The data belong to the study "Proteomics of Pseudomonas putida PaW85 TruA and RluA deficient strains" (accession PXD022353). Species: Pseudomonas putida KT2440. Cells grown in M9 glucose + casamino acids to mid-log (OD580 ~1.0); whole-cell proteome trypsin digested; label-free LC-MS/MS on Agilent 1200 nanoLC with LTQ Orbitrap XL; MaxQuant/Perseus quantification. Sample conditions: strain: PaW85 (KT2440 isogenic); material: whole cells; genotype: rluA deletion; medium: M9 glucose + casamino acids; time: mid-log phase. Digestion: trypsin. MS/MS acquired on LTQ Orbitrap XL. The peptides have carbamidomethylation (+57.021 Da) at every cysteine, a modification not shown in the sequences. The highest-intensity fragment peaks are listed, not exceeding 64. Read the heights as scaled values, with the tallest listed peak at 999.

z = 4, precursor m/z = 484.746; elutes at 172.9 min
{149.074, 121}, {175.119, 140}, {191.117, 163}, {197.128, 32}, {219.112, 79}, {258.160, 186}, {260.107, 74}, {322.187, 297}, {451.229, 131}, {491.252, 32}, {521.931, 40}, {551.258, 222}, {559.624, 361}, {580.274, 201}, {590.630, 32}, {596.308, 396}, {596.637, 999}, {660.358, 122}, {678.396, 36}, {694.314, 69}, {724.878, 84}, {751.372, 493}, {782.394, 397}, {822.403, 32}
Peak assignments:
| m/z | ion |
|---|---|
| 175.12 | y1 |
| 322.19 | y2 |
| 451.23 | y3 |
| 580.27 | y4 |
| 694.31 | y5 |
| 660.36 | y10 2+ |
| 724.88 | y11 2+ |
| 782.39 | y12 2+ |
| 521.93 | y12 3+ |
| 559.62 | y13 3+ |
| 260.11 | b2 |
What it could be:
1) MQLDEIRKDLNEEFR (99%)
Chemical formula: C82H134N24O28S
Calculated mass: 1934.9520 Da
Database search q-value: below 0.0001